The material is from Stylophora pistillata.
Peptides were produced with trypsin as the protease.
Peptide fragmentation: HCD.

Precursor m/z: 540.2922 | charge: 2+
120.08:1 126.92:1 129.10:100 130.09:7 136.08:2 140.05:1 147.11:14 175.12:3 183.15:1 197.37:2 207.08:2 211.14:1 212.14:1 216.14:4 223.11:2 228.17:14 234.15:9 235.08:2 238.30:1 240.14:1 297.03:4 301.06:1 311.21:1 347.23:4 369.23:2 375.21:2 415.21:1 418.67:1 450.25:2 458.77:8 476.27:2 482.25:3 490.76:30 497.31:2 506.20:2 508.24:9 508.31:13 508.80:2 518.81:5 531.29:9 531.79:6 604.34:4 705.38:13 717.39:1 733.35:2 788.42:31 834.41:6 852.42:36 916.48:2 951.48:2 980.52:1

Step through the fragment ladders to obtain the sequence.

The precursor, m/z 540.2922 with charge state 2+, has neutral mass 1078.570 Da.

Take water plus a proton (19.018) as the start and read the y series from the C-terminus:
y1 147.11: +128.09 = K
y2 234.15: +87.04 = S
y3 347.23: +113.08 = L/I
y4 476.27: +129.04 = E
y5 604.34: +128.07 = Q
y6 705.38: +101.04 = T
y7 852.42: +147.04 = M(+15.99)
y8 980.52: +128.10 = K
End of the y ladder to MH+: 99.06 = V

The b series goes from the N-terminus, and its starting value is a proton (1.007):
b2 228.17: +227.16 = possibly K + V
b3 375.21: +147.04 = M(+15.99)
b(n) 733.35: +358.14 = residues left unassigned
Between the last b ion and the whole peptide (MH+ - H2O): 328.22 = residues left unassigned

Result: VKM[Oxidation]TQELSK, 1078.569 Da (calculated). Telling L from I takes more than these masses.

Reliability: near certain
Identified fragments: 129.10 [y1-H2O], 130.09 [y1-NH3], 147.11 [y1], 211.14 [b2-NH3], 216.14 [y2-H2O], 228.17 [b2], 234.15 [y2], 311.21 [b3-CH4SO], 347.23 [y3], 375.21 [b3], 415.21 [b7-NH3++], 476.27 [y4], 482.25 [y8-NH3++], 490.76 [y8++], 531.29 [precursor-H2O++], 531.79 [precursor-NH3++], 604.34 [y5], 705.38 [y6], 733.35 [b6], 788.42 [y7-CH4SO], 834.41 [y7-H2O], 852.42 [y7], 980.52 [y8]